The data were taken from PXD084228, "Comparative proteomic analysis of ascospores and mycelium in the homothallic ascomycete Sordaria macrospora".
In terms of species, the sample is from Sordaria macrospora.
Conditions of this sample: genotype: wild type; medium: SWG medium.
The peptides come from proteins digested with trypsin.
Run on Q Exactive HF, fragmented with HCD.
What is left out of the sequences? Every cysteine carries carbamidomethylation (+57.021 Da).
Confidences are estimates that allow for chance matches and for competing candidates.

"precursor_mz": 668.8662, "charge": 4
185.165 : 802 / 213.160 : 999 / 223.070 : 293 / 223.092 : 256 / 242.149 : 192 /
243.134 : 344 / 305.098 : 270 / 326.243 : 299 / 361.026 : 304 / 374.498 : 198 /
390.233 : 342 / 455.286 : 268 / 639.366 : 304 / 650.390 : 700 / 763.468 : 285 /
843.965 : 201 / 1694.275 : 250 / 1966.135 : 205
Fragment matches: y4 at 390.233 | y6 +IF at 650.390 | y7 +L at 763.468 | b2 +IV at 213.160 | b3 +L at 326.243 | b4 +E at 455.286 | b6 +PS at 639.366 | a2 at 185.165 | int. LQ at 242.149 | int. LE at 243.134
Top candidate: IVLEPSPFSDNQNLQNLLIFTAAK
Estimated probability: 90%
Theoretical neutral mass: 2671.4221 Da
Intensity explained: 70%
Backbone bonds with an ion: 7 of 23
Protein: Clathrin heavy chain (SMACR_05963, A0A8S8ZQY1)
Protein's organism: Sordaria macrospora
Neutral mass: 2671.436 Da